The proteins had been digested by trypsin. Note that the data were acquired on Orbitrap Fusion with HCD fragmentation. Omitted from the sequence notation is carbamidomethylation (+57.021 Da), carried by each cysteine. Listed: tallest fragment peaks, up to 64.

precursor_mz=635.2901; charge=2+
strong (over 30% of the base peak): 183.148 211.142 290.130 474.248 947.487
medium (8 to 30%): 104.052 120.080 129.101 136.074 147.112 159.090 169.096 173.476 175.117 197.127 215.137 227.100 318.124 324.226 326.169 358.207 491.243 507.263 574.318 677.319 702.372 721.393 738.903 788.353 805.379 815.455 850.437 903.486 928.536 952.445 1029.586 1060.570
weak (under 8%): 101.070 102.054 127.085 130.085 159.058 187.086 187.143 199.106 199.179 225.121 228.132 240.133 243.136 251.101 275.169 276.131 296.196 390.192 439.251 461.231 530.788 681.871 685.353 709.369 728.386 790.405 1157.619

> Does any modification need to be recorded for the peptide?
No, nothing to report.

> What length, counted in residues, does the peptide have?
9 residues.

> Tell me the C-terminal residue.
It is lysine (K).

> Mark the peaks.
ion	m/z
y1 +K	147.112
y2 +Q	275.169
y4 +SE	491.243
y5 +W	677.319
y6 +Q	805.379
y7 +F	952.445
b2 +MW	318.124
y1-18	129.101
y1-17	130.085
y6-17	788.353
a2	290.130
imm Q	101.070
imm E	102.054
imm M	104.052
imm F	120.080
imm W	159.090

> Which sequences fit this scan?
MWFQWSEQK, probability 0.99
Likely co-fragmented peptide: LPLPETIGGFAR (2+, m/z 635.86): y1 175.117, b2 211.142, b3 324.226, y5 507.263, y7 721.393, y8 850.437, y9 947.487, y10 1060.570, y11 1157.619